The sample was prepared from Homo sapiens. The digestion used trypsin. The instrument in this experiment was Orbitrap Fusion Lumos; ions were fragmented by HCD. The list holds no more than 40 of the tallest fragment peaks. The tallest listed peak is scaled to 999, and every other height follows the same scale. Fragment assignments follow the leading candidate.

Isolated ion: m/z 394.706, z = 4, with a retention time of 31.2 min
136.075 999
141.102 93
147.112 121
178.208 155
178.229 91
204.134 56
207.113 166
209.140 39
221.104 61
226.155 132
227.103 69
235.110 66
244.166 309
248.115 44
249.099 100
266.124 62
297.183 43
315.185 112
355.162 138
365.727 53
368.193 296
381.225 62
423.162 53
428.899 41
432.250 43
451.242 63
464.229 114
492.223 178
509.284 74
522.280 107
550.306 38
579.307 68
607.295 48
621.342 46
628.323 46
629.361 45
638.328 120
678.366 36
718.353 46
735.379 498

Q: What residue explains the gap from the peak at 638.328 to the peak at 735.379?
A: Observed 97.051, residue mass 97.053, matched to proline (P).

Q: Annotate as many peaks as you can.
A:
mz,ion
136.075,imm(Y)
735.379,y6
244.166,y2
368.193,y6²⁺
492.223,PEQH internal
207.113,a2
355.162,PEQ internal
226.155,y2-H2O
147.112,y1
638.328,y5
509.284,y4
227.103,PE internal
235.110,b2
266.124,QH internal
381.225,y3
718.353,y6-NH3

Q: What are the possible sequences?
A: YAK[GG]QHVPEQHPK 0.99

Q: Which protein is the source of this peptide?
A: Protein unc-45 homolog A (UNC45A, Q9H3U1), residues 615 to 626.

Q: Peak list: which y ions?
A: y1, y2, y3, y4, y5 and y6.

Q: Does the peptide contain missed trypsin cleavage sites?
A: It has none.